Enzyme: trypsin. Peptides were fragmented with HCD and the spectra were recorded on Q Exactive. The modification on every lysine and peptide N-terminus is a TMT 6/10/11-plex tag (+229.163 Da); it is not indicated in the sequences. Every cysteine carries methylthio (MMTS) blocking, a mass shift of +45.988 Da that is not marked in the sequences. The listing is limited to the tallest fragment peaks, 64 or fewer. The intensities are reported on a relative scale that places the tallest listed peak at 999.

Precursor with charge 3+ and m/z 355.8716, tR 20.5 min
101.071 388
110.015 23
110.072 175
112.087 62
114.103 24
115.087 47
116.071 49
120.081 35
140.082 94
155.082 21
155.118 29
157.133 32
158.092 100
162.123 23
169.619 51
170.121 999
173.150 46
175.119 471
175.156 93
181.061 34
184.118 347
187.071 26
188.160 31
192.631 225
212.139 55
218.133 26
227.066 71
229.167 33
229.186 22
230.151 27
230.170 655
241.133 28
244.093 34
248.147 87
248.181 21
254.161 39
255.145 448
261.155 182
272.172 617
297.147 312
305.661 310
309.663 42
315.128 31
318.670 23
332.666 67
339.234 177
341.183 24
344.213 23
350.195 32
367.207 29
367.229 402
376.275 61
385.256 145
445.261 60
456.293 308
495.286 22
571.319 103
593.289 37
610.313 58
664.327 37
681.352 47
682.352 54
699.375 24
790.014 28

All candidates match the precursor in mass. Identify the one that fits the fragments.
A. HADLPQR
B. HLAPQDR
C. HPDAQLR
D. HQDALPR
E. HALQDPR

Answer: D

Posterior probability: 0.99
Identified fragments: 230.170 [whole tag] | 272.172 [y2+] | 175.119 [y1+] | 255.145 [y2-NH3+] | 367.229 [b1+] | 101.071 [imm(Q)] | 184.118 [b1++] | 297.147 [b3-NH3++] | 305.661 [b3++] | 456.293 [y4+] | 339.234 [a1+] | 110.072 [imm(H)] | 385.256 [y3+] | 571.319 [y5+] | 158.092 [y1-NH3+] | 248.147 [b2++] | 332.666 [b4-NH3++] | 112.087 [imm(R-NH3)] | 610.313 [b3+] | 682.352 [y6-NH3+] | 681.352 [b4+] | 254.161 [y2-H2O+] | 664.327 [b4-NH3+] | 593.289 [b3-NH3+] | 244.093 [int(QD)] | 350.195 [y6++] | 315.128 [int(QDA)] | 187.071 [int(DA)] | 699.375 [y6+] | 341.183 [b4++] | 495.286 [b2+]